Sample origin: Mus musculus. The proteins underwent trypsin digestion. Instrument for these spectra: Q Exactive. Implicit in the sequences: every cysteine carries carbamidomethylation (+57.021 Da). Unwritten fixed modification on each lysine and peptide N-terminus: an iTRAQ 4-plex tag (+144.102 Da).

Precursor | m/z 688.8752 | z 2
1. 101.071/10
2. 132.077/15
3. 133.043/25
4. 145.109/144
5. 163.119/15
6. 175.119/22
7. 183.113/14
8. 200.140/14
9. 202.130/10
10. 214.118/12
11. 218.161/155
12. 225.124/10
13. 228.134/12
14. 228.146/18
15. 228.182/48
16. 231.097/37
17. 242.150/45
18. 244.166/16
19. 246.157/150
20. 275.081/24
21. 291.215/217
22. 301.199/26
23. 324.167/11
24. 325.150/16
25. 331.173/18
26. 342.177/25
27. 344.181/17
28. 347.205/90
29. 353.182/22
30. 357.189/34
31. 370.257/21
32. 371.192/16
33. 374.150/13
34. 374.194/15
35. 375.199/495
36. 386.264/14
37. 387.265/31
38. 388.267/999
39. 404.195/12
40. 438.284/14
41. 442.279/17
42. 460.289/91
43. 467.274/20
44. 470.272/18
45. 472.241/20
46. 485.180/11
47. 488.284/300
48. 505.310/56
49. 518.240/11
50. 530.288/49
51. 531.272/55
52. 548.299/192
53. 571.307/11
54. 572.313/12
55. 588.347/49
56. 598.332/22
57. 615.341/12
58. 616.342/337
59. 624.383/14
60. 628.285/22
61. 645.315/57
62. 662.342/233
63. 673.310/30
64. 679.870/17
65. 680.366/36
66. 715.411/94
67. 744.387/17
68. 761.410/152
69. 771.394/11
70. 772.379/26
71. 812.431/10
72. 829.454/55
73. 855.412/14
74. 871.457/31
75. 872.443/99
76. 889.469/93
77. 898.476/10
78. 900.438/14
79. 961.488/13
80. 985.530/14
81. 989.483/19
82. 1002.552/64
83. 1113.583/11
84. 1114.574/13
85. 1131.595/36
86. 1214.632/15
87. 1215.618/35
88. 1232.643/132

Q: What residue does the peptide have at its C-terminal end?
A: That is lysine (K).

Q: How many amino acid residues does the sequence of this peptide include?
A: It contains 9 residues.

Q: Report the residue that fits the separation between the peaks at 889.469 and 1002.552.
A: Gap: 113.083 | Match: leucine or isoleucine (L/I) | Residue mass: 113.084

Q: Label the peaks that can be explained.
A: 291.22 (y1); 388.27 (y2); 548.30 (y3); 662.34 (y4); 761.41 (y5); 889.47 (y6); 1002.55 (y7); 1131.60 (y8); 246.16 (b1); 375.20 (b2); 488.28 (b3); 616.34 (b4); 715.41 (b5); 829.45 (b6); 989.48 (b7); 370.26 (y2-H2O); 530.29 (y3-H2O); 531.27 (y3-NH3); 645.32 (y4-NH3); 744.39 (y5-NH3); 872.44 (y6-NH3); 985.53 (y7-NH3); 1113.58 (y8-H2O); 1114.57 (y8-NH3); 357.19 (b2-H2O); 470.27 (b3-H2O); 598.33 (b4-H2O); 812.43 (b6-NH3); 218.16 (a1); 347.21 (a2); 460.29 (a3); 588.35 (a4); 961.49 (a7); 679.87 (precursor-H2O^2); 680.37 (precursor-NH3^2); 200.14 (int. QV-CO); 214.12 (int. VN); 228.13 (int. QV); 242.15 (int. IQ); 275.08 (int. NC); 342.18 (int. QVN); 353.18 (int. EIQ-H2O); 371.19 (int. EIQ); 374.15 (int. VNC); 101.07 (immonium Q); 133.04 (immonium C(cam)); 145.11 (cleaved tag)

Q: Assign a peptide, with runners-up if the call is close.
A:
- TEIQVNCPK, 0.99

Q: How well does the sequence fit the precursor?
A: The error is -1.1 ppm, given a calculated m/z of 688.8759.

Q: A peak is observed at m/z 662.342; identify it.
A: At m/z 662.342: y4, corresponding to the last 4 residues (NCPK), charge 1+.